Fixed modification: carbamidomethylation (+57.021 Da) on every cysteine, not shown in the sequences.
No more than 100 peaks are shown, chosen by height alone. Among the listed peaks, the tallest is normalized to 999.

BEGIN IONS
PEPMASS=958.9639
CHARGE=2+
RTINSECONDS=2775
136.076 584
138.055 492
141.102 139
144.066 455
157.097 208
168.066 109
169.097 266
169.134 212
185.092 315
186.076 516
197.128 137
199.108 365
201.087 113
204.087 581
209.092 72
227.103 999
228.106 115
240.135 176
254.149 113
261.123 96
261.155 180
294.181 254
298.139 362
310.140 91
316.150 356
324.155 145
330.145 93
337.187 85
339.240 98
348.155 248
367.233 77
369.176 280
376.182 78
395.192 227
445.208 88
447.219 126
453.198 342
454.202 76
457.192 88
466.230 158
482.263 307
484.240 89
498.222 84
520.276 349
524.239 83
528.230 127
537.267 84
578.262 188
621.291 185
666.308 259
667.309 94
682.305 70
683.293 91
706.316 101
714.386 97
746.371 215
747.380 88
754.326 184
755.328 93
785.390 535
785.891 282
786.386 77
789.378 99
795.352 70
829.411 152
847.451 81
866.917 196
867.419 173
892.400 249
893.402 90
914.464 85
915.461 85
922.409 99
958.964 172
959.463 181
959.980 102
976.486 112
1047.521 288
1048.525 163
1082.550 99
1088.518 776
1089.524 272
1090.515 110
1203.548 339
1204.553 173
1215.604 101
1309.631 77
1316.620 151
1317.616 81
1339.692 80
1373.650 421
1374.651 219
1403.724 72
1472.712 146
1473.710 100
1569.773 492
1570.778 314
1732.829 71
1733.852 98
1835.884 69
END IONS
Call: SPYPVGIDPVWQMADNK
Estimated probability: 0.99
Chemical formula: C87H129N21O26S
Theoretical neutral mass: 1915.9138 Da
Error: -0.3 ppm
Bonds covered: 14 of 16
Observed mass: 1915.913 Da
Stretches of unproven order: P9-V10, N16-K17
Matched peaks:
- y2 +NK, 261.155
- y3 +D, 376.182
- y4 +A, 447.219
- y5 +M, 578.262
- y6 +Q, 706.316
- y7 +W, 892.400
- y9 +PV, 1088.518
- y10 +D, 1203.548
- y11 +I, 1316.620
- y12 +G, 1373.650
- y13 +V, 1472.712
- y14 +P, 1569.773
- y14++, 785.390
- y15 +Y, 1732.829
- y15++, 866.917
- y16++ +P, 915.461
- b2 +SP, 185.092
- b3 +Y, 348.155
- b4 +P, 445.208
- b7 +VGI, 714.386
- b8 +D, 829.411
- b3-H2O, 330.145
- a2, 157.097
- precursor++, 958.964
- internal PVG, 254.149
- internal PVGI, 367.233
- internal PVGID, 482.263
- imm. Y, 136.076
- y14++ 13C, 785.891
- y14++ 13C2, 786.386
- y15++ 13C, 867.419
- y7 13C, 893.402
- precursor++ 13C, 959.463
- y9 13C, 1089.524
- y10 13C, 1204.553
- y11 13C, 1317.616
- y12 13C, 1374.651
- y13 13C, 1473.710
- y14 13C, 1570.778

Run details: Sample conditions: material: salivary glands (mature females); extract: soluble protein, trypsin digest. Proteins were digested with trypsin. The instrument in this experiment was Q Exactive Plus.